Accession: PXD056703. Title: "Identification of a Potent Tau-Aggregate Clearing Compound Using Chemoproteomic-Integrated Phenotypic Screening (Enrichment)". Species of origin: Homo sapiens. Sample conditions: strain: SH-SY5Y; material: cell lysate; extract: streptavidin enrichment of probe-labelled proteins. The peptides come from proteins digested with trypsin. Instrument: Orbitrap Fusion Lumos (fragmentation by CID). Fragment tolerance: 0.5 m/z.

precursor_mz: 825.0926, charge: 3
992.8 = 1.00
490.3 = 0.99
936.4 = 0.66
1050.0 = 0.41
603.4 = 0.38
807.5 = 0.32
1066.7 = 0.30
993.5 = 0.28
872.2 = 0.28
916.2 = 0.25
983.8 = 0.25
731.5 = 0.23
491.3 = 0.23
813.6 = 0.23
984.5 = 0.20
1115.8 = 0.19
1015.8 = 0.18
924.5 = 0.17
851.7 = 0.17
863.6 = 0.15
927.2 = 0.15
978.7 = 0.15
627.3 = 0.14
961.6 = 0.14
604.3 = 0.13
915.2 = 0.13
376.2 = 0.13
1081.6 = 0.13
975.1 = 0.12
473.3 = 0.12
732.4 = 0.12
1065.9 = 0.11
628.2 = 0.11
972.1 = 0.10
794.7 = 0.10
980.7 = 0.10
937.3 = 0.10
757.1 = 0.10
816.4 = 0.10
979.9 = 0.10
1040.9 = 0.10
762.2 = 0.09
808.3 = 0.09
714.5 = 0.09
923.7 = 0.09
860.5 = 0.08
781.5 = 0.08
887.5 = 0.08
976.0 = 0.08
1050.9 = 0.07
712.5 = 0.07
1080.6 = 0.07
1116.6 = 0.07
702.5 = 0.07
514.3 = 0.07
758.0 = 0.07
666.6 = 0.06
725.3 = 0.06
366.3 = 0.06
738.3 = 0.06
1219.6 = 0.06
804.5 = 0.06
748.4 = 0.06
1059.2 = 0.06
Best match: IREDLPNLESSEETEQINK[TMT6plex], almost certain, 99%
Calculated monoisotopic mass: 2472.2547 Da
Intensity explained: 54%
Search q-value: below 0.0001
Protein match: Vacuolar protein sorting-associated protein 35 (VPS35, Q96QK1)
Protein's organism: Homo sapiens
Neutral mass: 2472.256 Da
Order taken from the database: I1-D4, P6-L8
Peak identities: 366.3: y4++, 376.2: y1, 473.3: y2-NH3, 490.3: y2, 491.3: y2 iso1, 514.3: b4, 603.4: y3, 604.3: y3 iso1, 627.3: b5, 731.5: y4, 732.4: y4 iso1, 757.1: b13++, 762.2: y11++, 807.5: b14++, 860.5: y5, 872.2: b15++, 936.4: b16++, 961.6: y6, 980.7: y15++, 992.8: b17++, 1050.0: b18++, 1080.6: b9, 1219.6: y8